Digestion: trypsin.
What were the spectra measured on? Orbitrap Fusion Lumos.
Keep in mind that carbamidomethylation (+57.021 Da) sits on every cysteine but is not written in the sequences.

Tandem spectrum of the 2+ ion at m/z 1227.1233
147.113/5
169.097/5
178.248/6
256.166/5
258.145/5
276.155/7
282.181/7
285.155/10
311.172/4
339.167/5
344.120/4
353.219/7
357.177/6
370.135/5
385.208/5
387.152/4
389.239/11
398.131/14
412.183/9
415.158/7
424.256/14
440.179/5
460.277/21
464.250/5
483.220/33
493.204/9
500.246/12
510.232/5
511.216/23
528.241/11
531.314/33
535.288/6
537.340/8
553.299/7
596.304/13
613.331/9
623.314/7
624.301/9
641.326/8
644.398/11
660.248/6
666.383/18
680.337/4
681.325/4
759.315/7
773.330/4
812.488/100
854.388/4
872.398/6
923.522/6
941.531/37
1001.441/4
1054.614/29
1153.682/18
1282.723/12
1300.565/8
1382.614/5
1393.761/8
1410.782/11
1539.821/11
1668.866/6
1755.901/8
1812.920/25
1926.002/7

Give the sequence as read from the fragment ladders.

Neutral precursor mass: 2452.232 Da, from m/z 1227.1233 at charge 2+.

y series, read from the C-terminus, beginning at water plus a proton (19.018):
y1 147.113: +128.095 = K
y2 276.155: +129.042 = E
y3 389.239: +113.084 = L/I
y4 460.277: +71.038 = A
y5 531.314: +71.037 = A
y6 644.398: +113.084 = L/I
y8 812.488: +168.090 = a mass that would fit A + P
y9 941.531: +129.043 = E
y10 1054.614: +113.083 = L/I
y11 1153.682: +99.068 = V
y12 1282.723: +129.041 = E
y13 1410.782: +128.059 = Q
y14 1539.821: +129.039 = E
y15 1668.866: +129.045 = E
y16 1755.901: +87.035 = S
y17 1812.920: +57.019 = G
y18 1926.002: +113.082 = L/I
Gap from the last y ion to MH+: 527.24 = a gap, left open

b series, read from the N-terminus, starting from a proton (1.007):
b? 415.158: +414.151 = a gap, left open
b? 528.241: +113.083 = L/I
b? 641.326: +113.085 = L/I
b? 1300.565: +659.239 = a gap, left open

From these steps alone: [414.151 Da]LLGSEEQEVLE[168.090 Da]LAALEK. L stands for leucine or isoleucine, which have the same mass.

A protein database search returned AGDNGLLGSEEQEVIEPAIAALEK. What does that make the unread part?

- AGDNG: calculated 414.150, observed 414.151
- PA: calculated 168.090, observed 168.090
Its calculated mass is 2452.233 Da, and the precursor gives 2452.232.

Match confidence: 99%
Peak annotations:
147.11: y1
169.10: PA internal
256.17: AIA internal
258.15: y2-H2O
276.16: y2
282.18: PAI internal
285.16: NGL internal
339.17: QEV-H2O internal
344.12: GDNG internal
353.22: PAIA internal
357.18: QEV internal
385.21: AALE internal
387.15: EEQ internal
389.24: y3
398.13: b5-NH3
415.16: b5
424.26: PAIAA internal
460.28: y4
500.25: a6
510.23: b6-H2O
511.22: b6-NH3
528.24: b6
531.31: y5
537.34: PAIAAL internal
613.33: a7
623.31: b7-H2O
624.30: b7-NH3
641.33: b7
644.40: y6
680.34: b8-H2O
681.33: b8-NH3
812.49: y8
923.52: y9-H2O
941.53: y9
1054.61: y10
1153.68: y11
1282.72: y12
1300.57: b13
1382.61: b14-NH3
1393.76: y13-NH3
1410.78: y13
1539.82: y14
1668.87: y15
1755.90: y16
1812.92: y17
1926.00: y18